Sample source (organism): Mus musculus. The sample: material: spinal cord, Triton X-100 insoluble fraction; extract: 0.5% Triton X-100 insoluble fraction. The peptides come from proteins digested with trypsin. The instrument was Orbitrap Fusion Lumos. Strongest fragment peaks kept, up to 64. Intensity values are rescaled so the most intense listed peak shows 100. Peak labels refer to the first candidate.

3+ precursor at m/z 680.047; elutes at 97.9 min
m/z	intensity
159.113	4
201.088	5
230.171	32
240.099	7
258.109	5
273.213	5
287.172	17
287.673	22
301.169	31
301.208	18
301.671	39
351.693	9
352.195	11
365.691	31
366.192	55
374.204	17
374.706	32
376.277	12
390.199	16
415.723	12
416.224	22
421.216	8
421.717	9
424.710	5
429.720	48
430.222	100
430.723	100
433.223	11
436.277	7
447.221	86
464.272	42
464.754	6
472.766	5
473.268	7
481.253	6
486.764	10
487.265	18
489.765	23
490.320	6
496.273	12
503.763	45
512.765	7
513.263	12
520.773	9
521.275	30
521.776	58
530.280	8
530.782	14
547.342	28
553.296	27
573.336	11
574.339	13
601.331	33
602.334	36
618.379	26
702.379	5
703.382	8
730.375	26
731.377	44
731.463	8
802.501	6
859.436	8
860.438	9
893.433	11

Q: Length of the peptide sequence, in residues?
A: 15 residues long.

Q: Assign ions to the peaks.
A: y1 +K[TMT6plex] = 376.277 | y2 +N = 490.320 | y3 +G = 547.342 | y4 +A = 618.379 | y5 +I = 731.463 | y6 +A = 802.501 | b2 +[TMT6plex]-EH = 496.273 | b3 +G = 553.296 | b5++ +PE = 390.199 | b6 +N = 893.433 | b6++ = 447.221 | b7++ +I = 503.763 | tag ion = 230.171

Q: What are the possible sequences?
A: [TMT6plex]-EHGPENIVMAIAGNK[TMT6plex]
Confidence: almost certain

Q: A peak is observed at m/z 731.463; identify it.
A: For m/z 731.463, the assignment is y5: the last 5 residues (IAGNK), charge 1+.